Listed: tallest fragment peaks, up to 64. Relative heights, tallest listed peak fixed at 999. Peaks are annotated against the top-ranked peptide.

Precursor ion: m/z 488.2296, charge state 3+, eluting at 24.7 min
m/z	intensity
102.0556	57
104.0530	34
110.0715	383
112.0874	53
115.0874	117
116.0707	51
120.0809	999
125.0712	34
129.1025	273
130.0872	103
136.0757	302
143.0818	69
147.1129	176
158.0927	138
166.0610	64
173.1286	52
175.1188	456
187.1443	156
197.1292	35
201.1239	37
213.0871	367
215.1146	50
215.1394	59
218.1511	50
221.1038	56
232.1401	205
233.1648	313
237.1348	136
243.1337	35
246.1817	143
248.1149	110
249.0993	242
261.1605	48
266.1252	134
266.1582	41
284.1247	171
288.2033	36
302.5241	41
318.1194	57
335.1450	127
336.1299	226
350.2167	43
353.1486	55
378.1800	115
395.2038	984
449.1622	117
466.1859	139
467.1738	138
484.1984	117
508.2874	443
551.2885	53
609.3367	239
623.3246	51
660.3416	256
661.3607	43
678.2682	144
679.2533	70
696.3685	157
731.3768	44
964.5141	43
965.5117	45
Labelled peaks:
m/z 175.1188: y1
m/z 232.1401: y2
m/z 395.2038: y3
m/z 508.2874: y4
m/z 609.3367: y5
m/z 696.3685: y6
m/z 266.1252: b2
m/z 484.1984: b4
m/z 158.0927: y1-17
m/z 215.1146: y2-17
m/z 378.1800: y3-17
m/z 248.1149: b2-18
m/z 249.0993: b2-17
m/z 335.1450: b3-18
m/z 336.1299: b3-17
m/z 466.1859: b4-18
m/z 467.1738: b4-17
m/z 678.2682: b6-18
m/z 679.2533: b6-17
m/z 187.1443: internal-TI-28
m/z 197.1292: internal-TI-18
m/z 213.0871: internal-PD
m/z 215.1394: internal-TI
m/z 284.1247: internal-PDA
m/z 104.0530: immonium M
m/z 110.0715: immonium H
m/z 112.0874: immonium R-17
m/z 136.0757: immonium Y
Best match: QHSMPDASTIYGR
Estimated probability: 0.99
Modified residues: none | Precursor mass error: -0.1 ppm | Intensity explained: 61% | Precursor neutral mass: 1461.667 Da | Residues whose order the peaks leave open: Q1-H2, S3-M4, P5-A7

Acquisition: Species: Microbacterium sp. Peptides were generated by digestion with trypsin. These spectra were measured on Q Exactive HF.